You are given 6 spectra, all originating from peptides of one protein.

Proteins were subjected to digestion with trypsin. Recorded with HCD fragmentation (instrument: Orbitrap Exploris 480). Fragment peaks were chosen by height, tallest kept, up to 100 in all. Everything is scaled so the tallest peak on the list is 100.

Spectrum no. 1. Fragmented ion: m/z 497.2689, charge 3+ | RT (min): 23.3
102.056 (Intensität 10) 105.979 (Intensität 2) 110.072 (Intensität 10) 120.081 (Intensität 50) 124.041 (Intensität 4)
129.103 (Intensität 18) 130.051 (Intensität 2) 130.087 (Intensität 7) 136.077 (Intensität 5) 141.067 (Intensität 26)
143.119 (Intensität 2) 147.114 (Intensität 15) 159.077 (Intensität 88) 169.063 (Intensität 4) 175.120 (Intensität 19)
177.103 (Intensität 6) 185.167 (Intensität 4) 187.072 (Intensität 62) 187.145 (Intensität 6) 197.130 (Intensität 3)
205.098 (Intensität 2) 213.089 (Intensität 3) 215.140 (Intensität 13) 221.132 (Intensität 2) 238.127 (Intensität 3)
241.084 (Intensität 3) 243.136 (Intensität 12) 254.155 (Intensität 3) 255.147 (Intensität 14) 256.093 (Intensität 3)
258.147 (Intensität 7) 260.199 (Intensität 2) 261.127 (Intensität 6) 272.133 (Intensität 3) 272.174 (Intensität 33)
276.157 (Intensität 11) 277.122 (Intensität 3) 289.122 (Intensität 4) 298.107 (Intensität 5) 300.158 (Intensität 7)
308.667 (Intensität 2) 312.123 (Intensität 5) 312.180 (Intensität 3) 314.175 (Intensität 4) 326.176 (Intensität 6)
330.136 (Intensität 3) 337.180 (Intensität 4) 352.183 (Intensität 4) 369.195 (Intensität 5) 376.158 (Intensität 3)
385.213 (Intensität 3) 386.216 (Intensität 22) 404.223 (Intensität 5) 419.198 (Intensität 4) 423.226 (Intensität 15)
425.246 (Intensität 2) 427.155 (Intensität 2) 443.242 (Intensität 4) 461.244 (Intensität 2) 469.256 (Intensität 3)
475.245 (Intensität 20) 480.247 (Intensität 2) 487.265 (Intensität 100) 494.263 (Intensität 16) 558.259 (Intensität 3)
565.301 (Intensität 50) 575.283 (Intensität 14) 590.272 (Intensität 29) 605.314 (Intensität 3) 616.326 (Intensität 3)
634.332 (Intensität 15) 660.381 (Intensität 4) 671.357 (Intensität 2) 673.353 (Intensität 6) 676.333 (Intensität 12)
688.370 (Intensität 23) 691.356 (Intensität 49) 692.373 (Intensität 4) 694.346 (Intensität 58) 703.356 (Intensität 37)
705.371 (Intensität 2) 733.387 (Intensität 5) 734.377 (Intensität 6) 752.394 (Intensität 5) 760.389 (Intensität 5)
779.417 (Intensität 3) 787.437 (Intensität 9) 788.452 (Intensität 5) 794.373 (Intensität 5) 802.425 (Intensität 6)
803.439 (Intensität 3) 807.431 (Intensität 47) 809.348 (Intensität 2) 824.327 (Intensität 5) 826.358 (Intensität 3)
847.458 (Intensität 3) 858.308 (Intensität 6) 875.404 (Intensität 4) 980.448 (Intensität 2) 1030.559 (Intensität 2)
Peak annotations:
175.12 y1
312.18 y2
475.25 y3
238.13 y3++
590.27 y4
703.36 y5
352.18 y5++
802.43 y6
575.28 b5
688.37 b6
787.44 b7
558.26 b5-NH3
110.07 imm H
136.08 imm Y
Interpretation: KAYPDLVIDYHR
Conf.: high
Probable co-eluting peptide: GELEAAFEK/2 at m/z 497.25, with y1 147.11, b2 187.07, y2 276.16, b3 300.16, y3 423.23, y4 494.26, y5 565.30, y6 694.35, y7 807.43

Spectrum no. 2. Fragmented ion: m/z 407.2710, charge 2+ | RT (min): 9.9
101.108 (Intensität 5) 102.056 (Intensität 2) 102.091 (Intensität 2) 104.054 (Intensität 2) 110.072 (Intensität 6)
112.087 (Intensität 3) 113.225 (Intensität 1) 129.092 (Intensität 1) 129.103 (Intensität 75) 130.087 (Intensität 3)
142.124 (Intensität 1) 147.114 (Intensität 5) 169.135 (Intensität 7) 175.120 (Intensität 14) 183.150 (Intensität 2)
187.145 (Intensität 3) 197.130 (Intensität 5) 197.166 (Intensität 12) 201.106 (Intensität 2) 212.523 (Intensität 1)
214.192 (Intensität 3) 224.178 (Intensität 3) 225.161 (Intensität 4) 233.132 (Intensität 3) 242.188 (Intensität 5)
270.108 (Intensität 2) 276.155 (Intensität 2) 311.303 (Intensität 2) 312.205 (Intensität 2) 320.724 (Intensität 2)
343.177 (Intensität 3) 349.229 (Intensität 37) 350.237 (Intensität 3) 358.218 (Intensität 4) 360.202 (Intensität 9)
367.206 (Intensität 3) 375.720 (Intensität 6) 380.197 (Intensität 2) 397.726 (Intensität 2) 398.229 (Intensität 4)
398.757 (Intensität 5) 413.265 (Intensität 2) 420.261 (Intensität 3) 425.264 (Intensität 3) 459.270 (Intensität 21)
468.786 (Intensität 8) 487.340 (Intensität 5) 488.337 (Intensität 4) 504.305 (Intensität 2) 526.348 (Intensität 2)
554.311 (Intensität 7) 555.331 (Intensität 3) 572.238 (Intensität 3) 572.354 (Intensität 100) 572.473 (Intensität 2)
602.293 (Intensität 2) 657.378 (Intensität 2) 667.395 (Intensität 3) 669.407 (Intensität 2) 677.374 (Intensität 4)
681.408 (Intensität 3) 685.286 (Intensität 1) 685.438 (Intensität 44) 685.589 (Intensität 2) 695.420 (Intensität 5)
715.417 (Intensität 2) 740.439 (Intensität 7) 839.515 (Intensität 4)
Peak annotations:
175.12 y1
360.20 y3
459.27 y4
572.35 y5
685.44 y6
242.19 b2
343.18 y3-NH3
555.33 y5-NH3
224.18 b2-H2O
225.16 b2-NH3
101.11 a1
214.19 a2
398.76 precursor-NH3++
112.09 imm R-NH3
Interpretation: KILVANR
Conf.: high

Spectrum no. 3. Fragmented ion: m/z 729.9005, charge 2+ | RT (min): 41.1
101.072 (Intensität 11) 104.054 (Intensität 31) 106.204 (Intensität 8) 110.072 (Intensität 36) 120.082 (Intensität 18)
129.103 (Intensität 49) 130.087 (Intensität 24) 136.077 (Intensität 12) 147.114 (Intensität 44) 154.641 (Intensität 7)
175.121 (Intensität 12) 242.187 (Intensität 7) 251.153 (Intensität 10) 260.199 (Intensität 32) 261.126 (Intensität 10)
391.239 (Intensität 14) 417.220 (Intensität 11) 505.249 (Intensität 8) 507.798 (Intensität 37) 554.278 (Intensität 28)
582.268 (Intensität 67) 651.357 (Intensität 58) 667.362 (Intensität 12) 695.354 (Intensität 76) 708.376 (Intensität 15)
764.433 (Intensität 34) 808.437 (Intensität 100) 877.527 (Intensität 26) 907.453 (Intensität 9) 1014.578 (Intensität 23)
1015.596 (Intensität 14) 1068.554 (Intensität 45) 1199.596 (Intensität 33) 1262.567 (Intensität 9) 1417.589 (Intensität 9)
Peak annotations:
147.11 y1
260.20 y2
391.24 y3
651.36 y5
764.43 y6
877.53 y7
1014.58 y8
507.80 y8++
582.27 b5
695.35 b6
808.44 b7
1068.55 b9
1199.60 b10
129.10 y1-H2O
130.09 y1-NH3
242.19 y2-H2O
554.28 a5
667.36 a6
251.15 internal-IH
261.13 internal-PY
505.25 internal-LPYM
101.07 imm Q
104.05 imm M
110.07 imm H
136.08 imm Y
Interpretation: [Gln->pyro-Glu]-QGYIHLLPYMLK
Conf.: high

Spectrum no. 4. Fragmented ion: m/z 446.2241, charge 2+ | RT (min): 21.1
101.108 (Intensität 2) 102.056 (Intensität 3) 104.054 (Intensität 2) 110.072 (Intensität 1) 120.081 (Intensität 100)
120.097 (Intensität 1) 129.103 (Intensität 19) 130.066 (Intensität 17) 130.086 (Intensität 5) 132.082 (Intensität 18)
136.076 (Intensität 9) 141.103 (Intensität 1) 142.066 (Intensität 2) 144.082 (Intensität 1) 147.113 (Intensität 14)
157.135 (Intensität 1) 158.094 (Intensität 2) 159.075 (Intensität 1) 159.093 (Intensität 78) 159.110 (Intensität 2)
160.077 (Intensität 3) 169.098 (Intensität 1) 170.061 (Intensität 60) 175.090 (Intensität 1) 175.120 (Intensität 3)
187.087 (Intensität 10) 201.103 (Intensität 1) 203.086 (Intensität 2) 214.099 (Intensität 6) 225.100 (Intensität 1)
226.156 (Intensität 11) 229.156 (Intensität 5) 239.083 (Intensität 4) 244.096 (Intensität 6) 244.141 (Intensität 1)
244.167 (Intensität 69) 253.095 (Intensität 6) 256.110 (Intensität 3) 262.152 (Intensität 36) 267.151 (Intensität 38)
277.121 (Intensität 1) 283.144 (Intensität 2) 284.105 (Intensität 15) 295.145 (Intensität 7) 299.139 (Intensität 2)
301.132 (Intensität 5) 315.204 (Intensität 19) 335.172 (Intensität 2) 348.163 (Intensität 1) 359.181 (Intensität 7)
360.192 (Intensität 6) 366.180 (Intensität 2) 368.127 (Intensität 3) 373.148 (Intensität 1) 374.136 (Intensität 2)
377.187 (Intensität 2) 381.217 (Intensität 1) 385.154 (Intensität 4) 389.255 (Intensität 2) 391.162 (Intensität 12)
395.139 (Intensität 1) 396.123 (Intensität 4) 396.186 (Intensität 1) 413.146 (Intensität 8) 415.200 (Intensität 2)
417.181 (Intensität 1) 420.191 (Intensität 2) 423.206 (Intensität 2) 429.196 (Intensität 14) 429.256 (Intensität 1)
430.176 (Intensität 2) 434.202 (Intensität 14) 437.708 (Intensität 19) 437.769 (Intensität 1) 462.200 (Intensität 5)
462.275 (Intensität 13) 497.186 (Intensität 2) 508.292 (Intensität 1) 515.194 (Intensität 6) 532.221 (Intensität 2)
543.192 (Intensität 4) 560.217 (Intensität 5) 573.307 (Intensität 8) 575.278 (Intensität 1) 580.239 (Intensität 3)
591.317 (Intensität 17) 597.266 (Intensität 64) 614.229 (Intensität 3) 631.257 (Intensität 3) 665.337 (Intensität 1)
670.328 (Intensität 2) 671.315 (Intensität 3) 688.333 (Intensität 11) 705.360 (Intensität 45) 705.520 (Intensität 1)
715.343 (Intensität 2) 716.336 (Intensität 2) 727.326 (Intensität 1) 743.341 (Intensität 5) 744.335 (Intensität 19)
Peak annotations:
147.11 y1
244.17 y2
315.20 y3
462.28 y4
591.32 y5
705.36 y6
301.13 b2
430.18 b3
129.10 y1-H2O
130.09 y1-NH3
226.16 y2-H2O
573.31 y5-H2O
688.33 y6-NH3
284.11 b2-NH3
413.15 b3-NH3
560.22 b4-NH3
631.26 b5-NH3
727.33 b6-H2O
437.71 precursor-NH3++
141.10 internal-AP-CO
169.10 internal-AP
244.10 internal-NE
277.12 internal-EF
391.16 internal-NEF
462.20 internal-NEFA
101.11 imm K
102.06 imm E
120.08 imm F
159.09 imm W
Interpretation: WNEFAPK
Conf.: high

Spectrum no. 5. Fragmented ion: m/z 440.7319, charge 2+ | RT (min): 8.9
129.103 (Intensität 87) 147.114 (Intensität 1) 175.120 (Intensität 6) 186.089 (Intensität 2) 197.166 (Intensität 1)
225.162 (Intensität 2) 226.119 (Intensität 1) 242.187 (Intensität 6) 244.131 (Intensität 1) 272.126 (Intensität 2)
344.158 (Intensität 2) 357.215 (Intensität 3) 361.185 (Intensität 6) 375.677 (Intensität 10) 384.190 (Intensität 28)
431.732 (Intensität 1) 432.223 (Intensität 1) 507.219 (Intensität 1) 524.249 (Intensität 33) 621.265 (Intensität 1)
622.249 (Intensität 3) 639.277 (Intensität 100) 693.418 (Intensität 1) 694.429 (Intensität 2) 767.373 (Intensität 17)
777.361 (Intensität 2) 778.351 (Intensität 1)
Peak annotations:
175.12 y1
361.19 y3
524.25 y4
639.28 y5
767.37 y6
384.19 y6++
242.19 b2
357.22 b3
344.16 y3-NH3
507.22 y4-NH3
621.27 y5-H2O
622.25 y5-NH3
375.68 y6-NH3++
225.16 b2-NH3
432.22 precursor-NH3++
244.13 internal-KD
Interpretation: LKDYGER
Conf.: high

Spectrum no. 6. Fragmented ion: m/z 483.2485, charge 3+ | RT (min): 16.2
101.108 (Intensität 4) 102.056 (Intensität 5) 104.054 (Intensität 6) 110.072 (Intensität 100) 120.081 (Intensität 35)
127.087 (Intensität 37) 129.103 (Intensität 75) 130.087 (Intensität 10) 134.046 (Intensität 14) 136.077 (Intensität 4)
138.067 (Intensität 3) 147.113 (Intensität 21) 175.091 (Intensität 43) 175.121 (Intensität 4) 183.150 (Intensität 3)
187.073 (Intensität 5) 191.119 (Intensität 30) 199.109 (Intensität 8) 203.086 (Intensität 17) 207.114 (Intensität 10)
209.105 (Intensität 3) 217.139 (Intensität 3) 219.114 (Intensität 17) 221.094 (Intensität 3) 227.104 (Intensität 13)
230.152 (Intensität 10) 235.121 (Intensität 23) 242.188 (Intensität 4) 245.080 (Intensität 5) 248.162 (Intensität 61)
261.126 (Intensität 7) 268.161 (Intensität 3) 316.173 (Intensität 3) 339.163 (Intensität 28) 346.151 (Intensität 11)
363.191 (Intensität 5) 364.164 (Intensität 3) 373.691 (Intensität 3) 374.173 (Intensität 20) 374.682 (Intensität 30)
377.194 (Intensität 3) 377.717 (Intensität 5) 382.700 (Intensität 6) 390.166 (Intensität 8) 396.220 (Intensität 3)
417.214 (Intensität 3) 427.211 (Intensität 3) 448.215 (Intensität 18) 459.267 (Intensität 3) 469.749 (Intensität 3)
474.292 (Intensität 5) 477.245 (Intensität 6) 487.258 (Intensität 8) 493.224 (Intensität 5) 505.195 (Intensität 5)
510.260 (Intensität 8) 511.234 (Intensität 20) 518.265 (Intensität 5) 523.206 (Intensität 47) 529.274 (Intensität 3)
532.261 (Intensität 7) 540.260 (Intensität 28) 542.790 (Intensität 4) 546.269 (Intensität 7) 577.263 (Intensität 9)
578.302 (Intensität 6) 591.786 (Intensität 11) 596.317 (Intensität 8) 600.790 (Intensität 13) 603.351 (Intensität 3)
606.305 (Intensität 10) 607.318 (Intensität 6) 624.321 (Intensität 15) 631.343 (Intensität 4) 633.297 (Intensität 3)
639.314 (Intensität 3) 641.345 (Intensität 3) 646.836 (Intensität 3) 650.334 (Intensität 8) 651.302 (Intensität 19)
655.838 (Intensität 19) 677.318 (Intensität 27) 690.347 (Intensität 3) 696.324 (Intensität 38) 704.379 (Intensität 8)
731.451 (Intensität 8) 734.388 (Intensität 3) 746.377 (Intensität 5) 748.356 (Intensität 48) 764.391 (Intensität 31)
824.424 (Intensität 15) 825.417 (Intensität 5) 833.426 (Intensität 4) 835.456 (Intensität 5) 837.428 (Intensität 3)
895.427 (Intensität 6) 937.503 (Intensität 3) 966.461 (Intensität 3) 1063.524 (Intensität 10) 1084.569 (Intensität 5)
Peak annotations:
147.11 y1
248.16 y2
363.19 y3
510.26 y4
696.32 y6
824.42 y7
937.50 y8
1084.57 y9
542.79 y9++
607.32 y10++
655.84 y11++
235.12 b2
364.16 b3
511.23 b4
624.32 b5
469.75 b8++
600.79 b10++
129.10 y1-H2O
130.09 y1-NH3
230.15 y2-H2O
646.84 y11-H2O++
346.15 b3-H2O
493.22 b4-H2O
606.31 b5-H2O
396.22 b7-H2O++
591.79 b10-H2O++
477.25 precursor-H2O+++
374.17 internal-PEF
487.26 internal-PEFI
101.11 imm K
102.06 imm E
110.07 imm H
120.08 imm F
Interpretation: HPEFIKGEFDTK
Conf.: high

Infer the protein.
Pyruvate carboxylase (C3Y92_12890, A0A4P6HN69, Solidesulfovibrio carbinolicus).

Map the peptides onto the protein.
KILVANR (17-23), LKDYGER (268-274), HPEFIKGEFDTK (441-452), WNEFAPK (604-610), KAYPDLVIDYHR (742-753), QGYIHLLPYMLK (865-876).

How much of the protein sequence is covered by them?
57 of the 1231 residues, or 5%.